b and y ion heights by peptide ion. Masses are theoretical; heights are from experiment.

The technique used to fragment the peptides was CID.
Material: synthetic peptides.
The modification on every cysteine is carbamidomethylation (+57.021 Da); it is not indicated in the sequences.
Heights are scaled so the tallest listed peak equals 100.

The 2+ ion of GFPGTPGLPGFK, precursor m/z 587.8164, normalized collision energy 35
205.097	1	b2
294.181	1	y2
302.150	1	b3
351.203	1	y3
358.211	1	y7++
359.171	1	b4
408.734	1	y8++
448.255	3	y4
460.219	7	b5
485.771	100	y10++
557.272	1	b6
561.340	1	y5
614.293	1	b7
618.361	1	y6
715.414	15	y7
727.377	2	b8
816.461	1	y8
824.430	1	b9
873.483	2	y9
970.536	3	y10
1028.520	1	b11

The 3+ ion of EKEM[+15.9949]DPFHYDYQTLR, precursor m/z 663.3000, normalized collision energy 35
194.097	1	b3++
195.129	1	y3++
258.145	1	b2
259.158	1	y4++
267.615	1	b4++
288.203	1	y2
325.129	1	b5++
340.690	1	y5++
373.655	1	b6++
387.187	1	b3
389.251	3	y3
398.203	1	y6++
447.189	1	b7++
479.735	1	y7++
515.719	6	b8++
517.309	7	y4
534.223	2	b4
548.265	42	y8++
597.250	3	b9++
621.799	5	y9++
649.250	23	b5
654.764	6	b10++
670.325	100	y10++
680.373	21	y5
727.839	7	y11++
736.295	1	b11++
746.303	1	b6
795.400	22	y6
800.325	1	b12++
850.849	1	b13++
865.878	33	y13++
893.371	2	b7
907.391	1	b14++
929.925	1	y14++
958.463	34	y7
1030.430	1	b8
1095.522	5	y8
1242.590	1	y9
1339.643	1	y10
1454.670	1	y11

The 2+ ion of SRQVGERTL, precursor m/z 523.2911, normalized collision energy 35
233.150	10	y2
236.137	1	b4++
244.140	26	b2
288.161	1	y5++
329.169	1	b6++
372.199	24	b3
389.251	67	y3
407.220	100	b7++
457.744	40	b8++
471.267	38	b4
479.775	10	y8++
518.293	3	y4
528.289	9	b5
575.315	61	y5
657.331	79	b6
674.383	49	y6
802.442	68	y7
813.433	1	b7

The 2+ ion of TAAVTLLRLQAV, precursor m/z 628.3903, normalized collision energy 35
189.123	3	y2
244.129	4	b3
317.182	4	y3
343.198	6	b4
406.771	1	y7++
413.761	3	b8++
430.266	11	y4
444.245	2	b5
457.295	1	y8++
470.303	3	b9++
506.829	1	y9++
534.332	42	b10++
542.348	3	y10++
557.329	11	b6
569.851	100	b11++
586.367	18	y5
670.413	9	b7
699.451	20	y6
812.535	7	y7
826.515	24	b8
913.583	17	y8
939.599	15	b9
1012.651	3	y9
1067.657	28	b10
1083.688	2	y10
1138.694	1	b11
1154.726	1	y11

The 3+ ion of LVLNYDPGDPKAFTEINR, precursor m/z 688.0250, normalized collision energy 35
213.160	13	b2
266.148	1	y4++
289.162	1	y2
316.672	1	y5++
326.244	6	b3
390.206	1	y6++
402.246	2	y3
440.287	6	b4
531.289	1	y4
538.298	65	y9++
595.812	3	y10++
603.350	9	b5
606.817	2	b11++
624.323	3	y11++
632.336	4	y5
642.335	1	b12++
672.849	100	y12++
715.869	1	b13++
718.377	15	b6
730.362	53	y13++
766.393	1	b14++
779.405	3	y6
815.430	1	b7
830.914	1	b15++
850.442	6	y7
868.916	92	y15++
872.451	1	b8
944.478	1	b17++
978.537	2	y8
987.478	23	b9
1075.589	16	y9
1084.531	1	b10
1190.616	1	y10
1212.626	1	b11
1247.638	1	y11
1344.691	2	y12

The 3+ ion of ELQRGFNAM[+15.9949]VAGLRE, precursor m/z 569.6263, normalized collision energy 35
209.126	1	y3++
243.134	1	b2
264.150	1	b4++
273.156	2	y5++
304.162	10	y2
322.690	5	y6++
366.195	1	b6++
371.193	1	b3
396.208	13	y7++
417.246	8	y3
423.217	1	b7++
431.726	17	y8++
458.735	11	b8++
474.267	76	y4
488.748	11	y9++
527.294	5	b4
532.253	35	b9++
545.304	100	y5
562.282	1	y10++
581.787	12	b10++
584.315	1	b5
590.793	2	y11++
617.306	19	b11++
644.373	48	y6
668.843	6	y12++
702.359	6	b13++
731.383	5	b6
732.872	22	y13++
780.409	21	b14++
789.414	1	y14++
791.408	17	y7
845.426	6	b7
862.445	6	y8
916.464	6	b8
976.488	5	y9
1063.499	2	b9
1162.567	1	b10
1180.578	1	y11

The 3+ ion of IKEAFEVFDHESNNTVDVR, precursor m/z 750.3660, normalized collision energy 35
242.186	10	b2
274.187	72	y2
295.169	2	y5++
295.171	2	b5++
352.190	1	y6++
371.229	11	b3
389.214	6	y3
409.212	5	y7++
409.226	5	b7++
442.266	10	b4
488.283	10	y4
517.249	3	y9++
540.274	6	b9++
585.779	27	y10++
589.330	16	y5
589.334	16	b5
608.803	8	b10++
643.292	14	y11++
673.325	23	b11++
703.373	19	y6
716.826	24	y12++
716.841	24	b12++
718.377	100	b6
766.360	28	y13++
773.862	13	b13++
817.416	27	y7
817.445	27	b7
881.408	13	b15++
904.416	87	y15++
904.448	87	y8
930.942	11	b16++
939.935	98	y16++
964.514	6	b8
1033.491	17	y9
1079.541	17	b9
1170.550	6	y10
1216.600	4	b10
1285.577	5	y11
1345.642	2	b11
1432.645	4	y12
1432.674	4	b12

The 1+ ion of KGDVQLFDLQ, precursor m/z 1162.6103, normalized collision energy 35
375.187	1	y3
400.219	1	b4
522.256	2	y4
528.278	5	b5
635.340	2	y5
641.362	15	b6
763.398	2	y6
788.430	32	b7
862.467	2	y7
903.457	81	b8
1016.541	100	b9
1034.515	6	y9

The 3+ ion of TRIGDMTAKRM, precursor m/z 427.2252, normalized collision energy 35
150.058	1	y1
186.124	1	b3++
217.631	1	y3++
253.149	6	y4++
258.156	2	b2
272.148	1	b5++
303.673	26	y5++
306.159	5	y2
337.668	2	b6++
369.193	100	y6++
371.240	4	b3
388.192	6	b7++
428.262	1	b4
434.254	12	y3
455.218	2	y8++
505.292	29	y4
511.760	9	y9++
543.289	88	b5
565.809	5	b10++
589.810	1	y10++
606.339	15	y5
674.329	9	b6
737.380	1	y6
775.377	2	b7
846.414	1	b8
852.407	1	y7
909.428	1	y8
974.509	1	b9
1130.610	1	b10